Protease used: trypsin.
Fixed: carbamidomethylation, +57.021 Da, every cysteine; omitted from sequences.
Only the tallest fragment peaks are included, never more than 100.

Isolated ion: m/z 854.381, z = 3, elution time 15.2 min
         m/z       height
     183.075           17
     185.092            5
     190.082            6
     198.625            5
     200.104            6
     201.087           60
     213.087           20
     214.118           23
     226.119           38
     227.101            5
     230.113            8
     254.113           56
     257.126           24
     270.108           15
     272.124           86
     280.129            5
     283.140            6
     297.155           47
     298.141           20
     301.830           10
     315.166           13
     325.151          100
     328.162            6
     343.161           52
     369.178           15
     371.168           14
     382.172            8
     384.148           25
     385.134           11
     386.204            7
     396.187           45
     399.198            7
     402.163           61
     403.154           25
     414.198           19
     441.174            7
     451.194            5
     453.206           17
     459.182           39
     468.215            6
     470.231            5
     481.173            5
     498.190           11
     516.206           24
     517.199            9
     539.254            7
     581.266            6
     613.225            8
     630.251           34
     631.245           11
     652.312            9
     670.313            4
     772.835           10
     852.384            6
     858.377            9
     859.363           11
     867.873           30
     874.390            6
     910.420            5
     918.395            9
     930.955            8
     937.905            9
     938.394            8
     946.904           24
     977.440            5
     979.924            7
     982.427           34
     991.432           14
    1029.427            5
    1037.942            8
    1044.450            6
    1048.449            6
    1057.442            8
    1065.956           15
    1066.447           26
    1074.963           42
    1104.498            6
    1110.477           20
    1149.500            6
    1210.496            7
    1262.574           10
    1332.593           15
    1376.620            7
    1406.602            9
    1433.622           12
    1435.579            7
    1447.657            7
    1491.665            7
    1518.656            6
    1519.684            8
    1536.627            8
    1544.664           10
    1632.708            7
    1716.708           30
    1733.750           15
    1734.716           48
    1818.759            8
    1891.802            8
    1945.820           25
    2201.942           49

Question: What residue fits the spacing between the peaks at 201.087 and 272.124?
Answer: A gap of 71.037 fits alanine (A), residue mass 71.037.

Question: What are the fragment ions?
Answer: b4-H2O+ = 325.151; b3+ = 272.124; y4+ = 402.163; b2+ = 201.087; b3-H2O+ = 254.113; b4+ = 343.161; y23-NH3+ = 2201.942; b5-H2O+ = 396.187; y5+ = 459.182; y7+ = 630.251; y17-NH3+ = 1716.708; y4-H2O+ = 384.148; y20-NH3+ = 1945.820; internal AGQ = 257.126; y6+ = 516.206; internal AAA = 214.118; internal PD = 213.087; b5+ = 414.198; b6-H2O+ = 453.206; b2-H2O+ = 183.075; y22-NH3++ = 1065.956; internal GPD = 270.108; y17+ = 1733.750; a4+ = 315.166; y6-H2O+ = 498.190; y4-NH3+ = 385.134; b8-H2O+ = 652.312; y17-H2O++ = 858.377; y19-NH3++ = 937.905; internal AGT = 230.113; y7-NH3+ = 613.225; y19+ = 1891.802; y12+ = 1210.496; a5+ = 386.204; y5-H2O+ = 441.174; internal QA = 200.104; b18++ = 852.384; internal AAGQ = 328.162; y2+ = 190.082; b7-H2O+ = 581.266; internal PD-CO = 185.092; b8+ = 670.313

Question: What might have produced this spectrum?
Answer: EAAAAGQAGTPTTSHSHQDINGGPDGN (confidence 0.99)

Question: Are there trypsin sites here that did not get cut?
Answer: Zero.

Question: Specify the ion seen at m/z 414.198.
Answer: The peak at m/z 414.198 is b5+: the first 5 residues (EAAAA), charge 1+.